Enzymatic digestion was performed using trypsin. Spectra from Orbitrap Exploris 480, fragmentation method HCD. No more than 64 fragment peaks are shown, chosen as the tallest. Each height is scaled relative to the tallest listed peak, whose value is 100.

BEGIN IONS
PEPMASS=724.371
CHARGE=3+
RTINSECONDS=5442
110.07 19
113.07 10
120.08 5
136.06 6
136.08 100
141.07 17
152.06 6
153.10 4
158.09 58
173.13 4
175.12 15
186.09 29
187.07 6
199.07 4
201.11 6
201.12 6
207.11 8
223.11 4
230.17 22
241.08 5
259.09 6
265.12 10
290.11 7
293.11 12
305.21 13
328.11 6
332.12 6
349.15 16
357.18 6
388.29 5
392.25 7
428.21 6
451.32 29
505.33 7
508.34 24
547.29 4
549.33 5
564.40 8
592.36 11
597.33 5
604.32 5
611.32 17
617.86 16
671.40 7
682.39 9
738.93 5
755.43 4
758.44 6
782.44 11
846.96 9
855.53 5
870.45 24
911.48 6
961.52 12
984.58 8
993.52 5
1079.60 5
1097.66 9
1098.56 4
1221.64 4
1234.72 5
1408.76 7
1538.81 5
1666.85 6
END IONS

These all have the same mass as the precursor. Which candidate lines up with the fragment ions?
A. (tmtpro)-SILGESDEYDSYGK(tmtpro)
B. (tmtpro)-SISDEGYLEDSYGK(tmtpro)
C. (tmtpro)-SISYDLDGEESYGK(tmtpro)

C. b and y ions matched: 6 for A, 7 for B and 10 for C.

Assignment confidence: 99%
Peak assignments: 136.08 Imm-Y, 305.21 intact tag, 392.25 b1+, 451.32 y1+, 505.33 b2+, 508.34 y2+, 592.36 b3+, 671.40 y3+, 755.43 b4+, 758.44 y4+, 870.45 b5+, 1098.56 b7+